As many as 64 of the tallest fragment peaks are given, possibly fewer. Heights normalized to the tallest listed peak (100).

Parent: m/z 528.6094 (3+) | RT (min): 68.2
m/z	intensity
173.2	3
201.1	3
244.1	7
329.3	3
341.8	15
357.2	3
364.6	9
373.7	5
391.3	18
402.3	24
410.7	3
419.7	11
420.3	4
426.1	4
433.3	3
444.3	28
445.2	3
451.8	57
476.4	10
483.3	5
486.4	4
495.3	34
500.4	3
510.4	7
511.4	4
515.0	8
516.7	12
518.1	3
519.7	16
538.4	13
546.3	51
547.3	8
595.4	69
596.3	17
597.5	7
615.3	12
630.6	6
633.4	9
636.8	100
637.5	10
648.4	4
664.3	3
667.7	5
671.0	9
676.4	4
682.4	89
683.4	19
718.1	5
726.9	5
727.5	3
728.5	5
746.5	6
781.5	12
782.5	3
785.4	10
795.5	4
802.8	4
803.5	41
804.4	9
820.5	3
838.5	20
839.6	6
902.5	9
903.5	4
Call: MTEAISLGVSGFFPK
Match confidence: very high, 99%
Molecular formula: C73H114N16O21S
Precursor mass error: -0.1 ppm
Matched intensity: 68%
Bond coverage: 12 of 14
Observed mass: 1582.806 Da
Order taken from the database: E3-A4, P14-K15
What each peak is: {"391.3": "y3", "538.4": "y4", "595.4": "y5", "682.4": "y6", "341.8": "y6(2+)", "781.5": "y7", "838.5": "y8", "419.7": "y8(2+)", "476.4": "y9(2+)", "519.7": "y10(2+)", "676.4": "y13(2+)", "726.9": "y14(2+)", "433.3": "b4", "546.3": "b5", "633.4": "b6", "746.5": "b7", "803.5": "b8", "402.3": "b8(2+)", "902.5": "b9", "451.8": "b9(2+)", "495.3": "b10(2+)", "671.0": "b13(2+)", "820.5": "y8-H2O", "615.3": "b6-H2O", "547.3": "b5 iso1", "596.3": "y5 iso1", "683.4": "y6 iso1", "782.5": "y7 iso1", "804.4": "b8 iso1", "839.6": "y8 iso1", "903.5": "b9 iso1"}

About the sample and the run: Sample conditions: run type: fraction series; organism: Methanosaeta and Candidatus Velamenicoccus archaeovorus (enrichment culture); material: cells; medium: methanogenic medium with limonene as carbon source; fraction: gel slice 10. Protein cleavage by trypsin. Fragment spectra were generated by CID and measured on LTQ Orbitrap Velos. Fragments were measured at unit resolution, so match them within 0.5 m/z.